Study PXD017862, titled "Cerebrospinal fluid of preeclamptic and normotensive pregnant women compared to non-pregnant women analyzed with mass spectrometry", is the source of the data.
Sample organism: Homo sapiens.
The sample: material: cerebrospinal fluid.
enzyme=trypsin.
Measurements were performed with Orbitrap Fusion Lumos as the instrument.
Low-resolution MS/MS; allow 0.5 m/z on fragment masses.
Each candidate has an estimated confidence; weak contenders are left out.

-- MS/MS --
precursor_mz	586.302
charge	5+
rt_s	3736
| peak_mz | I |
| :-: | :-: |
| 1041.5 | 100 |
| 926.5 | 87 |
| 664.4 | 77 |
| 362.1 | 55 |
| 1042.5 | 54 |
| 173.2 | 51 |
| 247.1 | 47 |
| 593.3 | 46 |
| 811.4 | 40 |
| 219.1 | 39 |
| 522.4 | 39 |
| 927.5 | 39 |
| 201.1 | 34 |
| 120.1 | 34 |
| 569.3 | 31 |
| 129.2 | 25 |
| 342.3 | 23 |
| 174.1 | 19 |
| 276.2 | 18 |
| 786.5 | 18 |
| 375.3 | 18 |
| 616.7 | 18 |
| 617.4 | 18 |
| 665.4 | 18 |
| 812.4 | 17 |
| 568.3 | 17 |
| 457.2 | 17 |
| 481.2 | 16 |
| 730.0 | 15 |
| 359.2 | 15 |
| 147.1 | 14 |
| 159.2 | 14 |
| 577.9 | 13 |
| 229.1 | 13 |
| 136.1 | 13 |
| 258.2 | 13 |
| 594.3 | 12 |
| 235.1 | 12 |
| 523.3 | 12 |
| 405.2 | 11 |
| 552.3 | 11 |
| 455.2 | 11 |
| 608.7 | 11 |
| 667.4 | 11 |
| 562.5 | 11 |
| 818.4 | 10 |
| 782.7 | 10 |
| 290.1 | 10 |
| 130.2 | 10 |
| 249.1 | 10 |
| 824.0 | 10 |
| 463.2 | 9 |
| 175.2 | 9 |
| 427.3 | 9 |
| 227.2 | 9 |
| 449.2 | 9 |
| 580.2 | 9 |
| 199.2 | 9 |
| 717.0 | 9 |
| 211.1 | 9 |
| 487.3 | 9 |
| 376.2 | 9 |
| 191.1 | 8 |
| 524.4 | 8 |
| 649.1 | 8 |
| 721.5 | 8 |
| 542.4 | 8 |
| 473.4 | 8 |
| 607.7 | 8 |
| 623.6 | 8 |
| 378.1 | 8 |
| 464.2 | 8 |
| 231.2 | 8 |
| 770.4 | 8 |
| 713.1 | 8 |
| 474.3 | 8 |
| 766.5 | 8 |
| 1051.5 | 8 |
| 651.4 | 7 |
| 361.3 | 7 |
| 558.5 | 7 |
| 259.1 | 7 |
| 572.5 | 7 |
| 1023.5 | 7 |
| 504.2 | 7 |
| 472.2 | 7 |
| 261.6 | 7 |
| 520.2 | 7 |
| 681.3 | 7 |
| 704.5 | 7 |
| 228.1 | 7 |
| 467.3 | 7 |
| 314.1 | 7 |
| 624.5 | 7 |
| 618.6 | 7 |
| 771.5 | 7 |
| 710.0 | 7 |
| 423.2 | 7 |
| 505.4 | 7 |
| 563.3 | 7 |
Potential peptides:
- SLEELNLSHNNLMSLPHDLFTPLHR | 99%
Monoisotopic mass: 2926.4760 Da
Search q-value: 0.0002
Organism: Homo sapiens
Residues whose order the peaks leave open: S1-L2, N6-H9, N11-M13, S14-L19, F20-T21, P22-R25
Marked peaks:
522.4  y4
770.4  y6
717.0  y12++
824.0  y21+++
201.1  b2
572.5  b5
1023.5  b9
569.3  b10++
504.2  y4-H2O
173.2  a2
782.7  y13++ or b14-H2O++
120.1  imm. F
523.3  y4 13C